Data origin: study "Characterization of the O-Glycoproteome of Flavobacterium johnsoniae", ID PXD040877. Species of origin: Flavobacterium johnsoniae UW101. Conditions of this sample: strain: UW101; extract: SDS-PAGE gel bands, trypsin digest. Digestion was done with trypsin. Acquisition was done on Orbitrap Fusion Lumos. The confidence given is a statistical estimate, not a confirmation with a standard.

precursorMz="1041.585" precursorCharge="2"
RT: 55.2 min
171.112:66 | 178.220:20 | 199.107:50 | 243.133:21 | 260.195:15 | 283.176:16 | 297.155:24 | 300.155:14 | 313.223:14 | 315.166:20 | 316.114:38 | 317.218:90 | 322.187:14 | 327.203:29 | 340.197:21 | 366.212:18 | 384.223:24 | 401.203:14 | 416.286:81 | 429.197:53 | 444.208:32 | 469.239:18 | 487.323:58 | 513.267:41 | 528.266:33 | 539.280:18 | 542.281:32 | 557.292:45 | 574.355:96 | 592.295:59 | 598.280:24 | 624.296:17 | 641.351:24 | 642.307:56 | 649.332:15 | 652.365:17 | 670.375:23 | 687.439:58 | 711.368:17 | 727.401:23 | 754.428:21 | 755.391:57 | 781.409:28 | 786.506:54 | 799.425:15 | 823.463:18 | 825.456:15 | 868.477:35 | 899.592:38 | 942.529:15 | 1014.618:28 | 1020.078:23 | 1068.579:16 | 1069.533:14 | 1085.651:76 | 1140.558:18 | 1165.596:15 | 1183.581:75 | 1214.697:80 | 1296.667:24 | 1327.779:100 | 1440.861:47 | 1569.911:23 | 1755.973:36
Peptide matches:
1. [Delta:H(2)C(2)]-TAKGEEILEADIVLSAVGIK: very likely, 85%
Share of listed intensity explained: 75% | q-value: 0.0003 | Source protein: Dihydrolipoyl dehydrogenase (Fjoh_4676, A5FAU2) | Protein positions: 251-270 | Taxon: Flavobacterium johnsoniae | Precursor neutral mass: 2081.155 Da
Matched peaks: 260.195 [y2], 317.218 [y3], 416.286 [y4], 487.323 [y5], 574.355 [y6], 687.439 [y7], 786.506 [y8], 899.592 [y9], 1014.618 [y10], 1085.651 [y11], 1214.697 [y12], 1327.779 [y13], 1440.861 [y14], 1569.911 [y15], 1755.973 [y17], 942.529 [y18^2+], 199.107 [b2], 327.203 [b3], 384.223 [b4], 513.267 [b5], 642.307 [b6], 755.391 [b7], 868.477 [b8], 1183.581 [b11], 592.295 [b11^2+], 1296.667 [b12], 366.212 [b4-H2O], 624.296 [b6-H2O], 171.112 [a2], 727.401 [a7], 243.133 [int. EI], 297.155 [int. KGE-H2O], 300.155 [int. ADI], 315.166 [int. KGE], 316.114 [int. GEE], 429.197 [int. GEEI], 444.208 [int. KGEE]